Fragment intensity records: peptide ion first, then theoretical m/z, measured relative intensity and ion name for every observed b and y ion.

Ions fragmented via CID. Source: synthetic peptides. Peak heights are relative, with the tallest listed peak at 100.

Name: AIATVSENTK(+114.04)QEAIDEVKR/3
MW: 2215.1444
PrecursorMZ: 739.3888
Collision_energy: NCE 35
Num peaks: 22
256.166 1 b3
357.213 3 b4
402.282 1 y3
456.282 2 b5
480.261 1 y8²⁺
531.325 4 y4
544.291 2 y9²⁺
646.352 4 y5
665.360 4 y10²⁺
672.356 25 b7
693.847 1 b12²⁺
715.884 7 y11²⁺
759.436 3 y6
772.905 11 y12²⁺
830.473 3 y7
837.426 8 y13²⁺
880.942 100 y14²⁺
930.477 42 y15²⁺
959.516 3 y8
981.000 18 y16²⁺
1016.519 84 y17²⁺
1087.574 1 y9

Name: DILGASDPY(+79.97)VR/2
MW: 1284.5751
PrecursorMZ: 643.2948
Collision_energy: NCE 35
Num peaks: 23
229.118 18 b2
274.187 5 y2
342.202 17 b3
365.152 8 y5²⁺
399.224 13 b4
408.668 5 y6²⁺
444.187 13 y7²⁺
470.261 33 b5
472.697 16 y8²⁺
517.217 5 y3
529.239 90 y9²⁺
557.293 49 b6
585.781 33 y10²⁺
614.270 100 y4
672.320 24 b7
729.297 39 y5
769.373 7 b8
816.329 71 y6
887.366 19 y7
944.387 77 y8
1012.402 3 b9
1057.471 12 y9
1111.471 9 b10

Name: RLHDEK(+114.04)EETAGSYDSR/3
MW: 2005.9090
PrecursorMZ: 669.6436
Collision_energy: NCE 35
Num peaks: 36
261.643 4 b4²⁺
262.151 32 y2
270.192 5 b2
270.624 1 y4²⁺
314.140 2 y5²⁺
326.164 2 b5²⁺
377.178 4 y3
378.170 2 y7²⁺
407.251 11 b3
447.233 12 b6²⁺
493.215 3 y9²⁺
511.754 21 b7²⁺
522.278 30 b4
540.241 11 y4
576.276 37 b8²⁺
627.273 63 y5
651.321 59 b5
662.318 31 b10²⁺
678.805 2 y11²⁺
684.295 57 y6
690.829 19 b11²⁺
734.345 19 b12²⁺
743.326 6 y12²⁺
755.332 23 y7
800.840 6 y13²⁺
815.876 5 b13²⁺
856.380 32 y8
869.369 6 y14²⁺
873.390 100 b14²⁺
893.459 6 b6
916.906 5 b15²⁺
925.911 2 y15²⁺
985.422 13 y9
1022.501 3 b7
1114.465 6 y10
1151.544 2 b8

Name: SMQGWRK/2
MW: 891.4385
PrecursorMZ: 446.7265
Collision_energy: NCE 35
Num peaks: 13
147.113 7 y1
219.080 16 b2
303.214 10 y2
337.690 37 y5²⁺
347.138 6 b3
373.674 4 b6²⁺
403.211 37 y6²⁺
404.160 5 b4
489.293 13 y3
546.315 100 y4
590.239 6 b5
674.373 91 y5
746.340 16 b6

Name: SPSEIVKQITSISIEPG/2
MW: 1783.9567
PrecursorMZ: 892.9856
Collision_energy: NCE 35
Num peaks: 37
302.135 5 y3
401.167 1 b4
415.219 2 y4
435.240 1 b8²⁺
491.782 1 b9²⁺
502.251 22 y5
514.251 3 b5
542.306 4 b10²⁺
586.830 2 y11²⁺
613.319 7 b6
615.335 10 y6
636.364 3 y12²⁺
642.364 5 b12²⁺
685.880 11 b13²⁺
692.906 2 y13²⁺
702.367 5 y7
741.414 21 b7
742.422 18 b14²⁺
757.427 3 y14²⁺
800.943 4 y15²⁺
803.415 7 y8
806.943 100 b15²⁺
849.470 24 y16²⁺
855.470 53 b16²⁺
869.473 11 b8
916.499 3 y9
982.557 17 b9
1044.557 5 y10
1083.604 15 b10
1170.636 12 b11
1172.652 4 y11
1271.721 2 y12
1283.721 73 b12
1370.753 7 b13
1384.805 1 y13
1483.837 23 b14
1612.879 31 b15

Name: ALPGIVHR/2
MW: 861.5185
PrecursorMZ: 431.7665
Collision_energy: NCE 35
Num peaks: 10
175.119 3 y1
185.128 2 b2
312.178 2 y2
339.706 100 y6²⁺
396.248 1 y7²⁺
411.246 4 y3
524.330 1 y4
551.355 6 b6
581.352 1 y5
678.405 8 y6